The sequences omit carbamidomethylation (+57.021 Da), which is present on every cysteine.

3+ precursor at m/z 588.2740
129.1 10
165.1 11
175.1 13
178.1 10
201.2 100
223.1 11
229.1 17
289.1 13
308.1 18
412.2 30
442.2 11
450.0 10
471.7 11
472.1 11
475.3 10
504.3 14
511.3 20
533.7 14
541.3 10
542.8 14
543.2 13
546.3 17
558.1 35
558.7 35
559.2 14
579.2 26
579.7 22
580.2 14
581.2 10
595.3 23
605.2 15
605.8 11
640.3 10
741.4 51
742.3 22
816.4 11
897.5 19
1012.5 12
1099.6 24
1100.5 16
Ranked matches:
1. DIFCQSN[Deamidated]GVTEVHQK (0.98)
PTMs: deamidation on N7; Elemental formula: C74H115N21O27S; Matched intensity: 45%; Order taken from the database: D1-I2, F3-Q5, G8-V9, H13-K15
Interpreted peaks: y1-H2O at 129.1; a2 at 201.2; b2 at 229.1; y3 at 412.2; y4 at 511.3; y10-H2O 2+ at 541.3; y5 at 640.3; y6 at 741.4; y6 iso1 at 742.3; y8 at 897.5; y9 at 1012.5; y10 at 1099.6; y10 iso1 at 1100.5

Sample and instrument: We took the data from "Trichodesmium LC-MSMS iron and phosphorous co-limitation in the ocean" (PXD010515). The sample was obtained from Trichodesmium erythraeum IMS101. Sample conditions: strain: IMS101. Digestion was done with trypsin. The instrument used was Orbitrap Fusion. Expect fragment mass errors of up to 0.5 m/z.